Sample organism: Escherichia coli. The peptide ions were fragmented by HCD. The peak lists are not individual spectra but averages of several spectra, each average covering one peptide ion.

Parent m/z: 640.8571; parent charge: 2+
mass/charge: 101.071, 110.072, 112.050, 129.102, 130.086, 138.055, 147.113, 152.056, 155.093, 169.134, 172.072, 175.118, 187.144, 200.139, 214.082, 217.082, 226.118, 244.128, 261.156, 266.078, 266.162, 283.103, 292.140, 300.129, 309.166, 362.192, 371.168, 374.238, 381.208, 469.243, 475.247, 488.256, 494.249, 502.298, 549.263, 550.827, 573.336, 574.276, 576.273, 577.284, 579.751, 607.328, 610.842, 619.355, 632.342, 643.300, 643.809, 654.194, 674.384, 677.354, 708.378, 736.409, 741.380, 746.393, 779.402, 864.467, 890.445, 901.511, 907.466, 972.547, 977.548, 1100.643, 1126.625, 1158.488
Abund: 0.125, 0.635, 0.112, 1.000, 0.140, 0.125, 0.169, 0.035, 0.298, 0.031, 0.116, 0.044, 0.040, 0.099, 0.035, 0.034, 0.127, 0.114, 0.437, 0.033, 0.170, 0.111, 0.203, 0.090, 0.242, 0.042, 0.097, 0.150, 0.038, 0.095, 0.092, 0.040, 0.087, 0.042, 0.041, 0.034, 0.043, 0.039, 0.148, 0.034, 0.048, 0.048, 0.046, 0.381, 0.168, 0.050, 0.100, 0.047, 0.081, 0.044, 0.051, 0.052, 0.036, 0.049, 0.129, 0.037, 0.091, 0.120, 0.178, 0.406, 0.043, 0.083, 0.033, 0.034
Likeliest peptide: [Carbamyl]-HKANLTAQINK (very likely, 90%) / HK[Carbamyl]ANLTAQINK (long shot, 5%)
The fragments leave the site open.
PTMs: carbamylation on the N-terminus
Chemical formula: C54H93N19O17
Theoretical neutral mass: 1279.6997 Da
Share of listed intensity explained: 61%
Cleavages seen: 10 of 10
Protein: Small ribosomal subunit protein bS20 (rpsT, P0A7U7)
Residues: 75-85
Protein's organism: Escherichia coli
Order taken from the database: none
Assignments (first sequence):
101.071 immonium Q
110.072 immonium H
129.102 y1-H2O
130.086 y1-NH3
147.113 y1
200.139 int(KA)
244.128 y2-NH3
261.156 y2
292.140 b2-NH3
309.166 b2
362.192 b3-H2O
374.238 y3
381.208 b7-H2O^2+
494.249 b4
502.298 y4
550.827 y10^2+
573.336 y5
607.328 b5
632.342 precursor-NH3^2+
674.384 y6
708.378 b6
890.445 b8-NH3
901.511 y8
907.466 b8
972.547 y9
1100.643 y10